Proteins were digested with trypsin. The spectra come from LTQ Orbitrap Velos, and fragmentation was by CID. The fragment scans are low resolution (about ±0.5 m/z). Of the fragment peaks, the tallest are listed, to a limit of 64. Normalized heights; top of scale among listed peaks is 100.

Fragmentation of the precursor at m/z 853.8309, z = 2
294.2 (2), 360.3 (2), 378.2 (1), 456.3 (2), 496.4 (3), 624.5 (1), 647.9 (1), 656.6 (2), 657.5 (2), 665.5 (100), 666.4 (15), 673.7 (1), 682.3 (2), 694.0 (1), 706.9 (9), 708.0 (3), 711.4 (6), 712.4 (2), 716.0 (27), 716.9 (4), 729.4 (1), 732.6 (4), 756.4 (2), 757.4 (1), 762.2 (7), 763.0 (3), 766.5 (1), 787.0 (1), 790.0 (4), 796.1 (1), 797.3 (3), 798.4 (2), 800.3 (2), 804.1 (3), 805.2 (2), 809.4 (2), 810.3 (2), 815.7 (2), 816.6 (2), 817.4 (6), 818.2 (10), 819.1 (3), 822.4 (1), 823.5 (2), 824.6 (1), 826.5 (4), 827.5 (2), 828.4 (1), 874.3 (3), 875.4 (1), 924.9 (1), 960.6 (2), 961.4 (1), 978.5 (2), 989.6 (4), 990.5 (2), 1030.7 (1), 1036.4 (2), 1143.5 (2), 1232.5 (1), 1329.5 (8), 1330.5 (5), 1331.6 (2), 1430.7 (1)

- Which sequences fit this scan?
  EFTPY(ph)DYSQSDFK (prob. 0.99)

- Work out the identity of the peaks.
  294.2 -> y2, 496.4 -> y4, 665.5 -> y10^2+, 706.9 -> y11-H2O^2+, 711.4 -> y6, 712.4 -> y6 iso1, 716.0 -> y11^2+, 874.3 -> y7, 875.4 -> y7 iso1, 989.6 -> y8, 990.5 -> y8 iso1, 1329.5 -> y10, 1330.5 -> y10 iso1

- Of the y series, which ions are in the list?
  y2, y4, y6, y7, y8, y10 and y11.

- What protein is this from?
  Exosome complex component 10 (EXOSC10, Q01780), residues 814 to 826.

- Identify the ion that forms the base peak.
  The m/z 665.5 peak is y10^2+, meaning the last 10 residues (PYDYSQSDFK), charge 2+.